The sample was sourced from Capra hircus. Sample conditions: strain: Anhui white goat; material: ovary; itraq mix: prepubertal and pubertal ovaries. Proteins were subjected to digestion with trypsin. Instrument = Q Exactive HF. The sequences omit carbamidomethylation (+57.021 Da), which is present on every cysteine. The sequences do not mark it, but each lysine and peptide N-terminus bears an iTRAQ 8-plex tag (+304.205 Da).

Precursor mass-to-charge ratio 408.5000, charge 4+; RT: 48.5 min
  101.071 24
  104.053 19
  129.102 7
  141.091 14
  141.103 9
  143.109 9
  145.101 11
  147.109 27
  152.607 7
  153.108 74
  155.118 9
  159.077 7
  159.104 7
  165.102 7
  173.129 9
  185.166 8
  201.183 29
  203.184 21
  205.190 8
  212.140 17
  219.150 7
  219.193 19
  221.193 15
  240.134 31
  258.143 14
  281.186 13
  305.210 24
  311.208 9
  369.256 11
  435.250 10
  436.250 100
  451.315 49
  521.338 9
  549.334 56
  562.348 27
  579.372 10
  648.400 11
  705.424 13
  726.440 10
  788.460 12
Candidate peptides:
1. MLVGTVFQK, almost certain
Modified residues: only the fixed ones; Formula: C61[13C]14H127N17[15N]2O18S; Precursor mass error: -1.8 ppm; Explained intensity: 54%; Backbone bonds with an ion: 7 of 8; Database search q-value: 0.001; Order not fixed by the main ion series: T5-V6
Fragment annotation: Q immonium 101.071, M immonium 104.053, GT internal 159.077, VGT-H2O internal 240.134, VGT internal 258.143, whole tag 305.210, b1+ 436.250, y1+ 451.315, a2+ 521.338, b2+ 549.334, y2-NH3+ 562.348, y2+ 579.372, b3+ 648.400, b4+ 705.424, y3+ 726.440, b5-H2O+ 788.460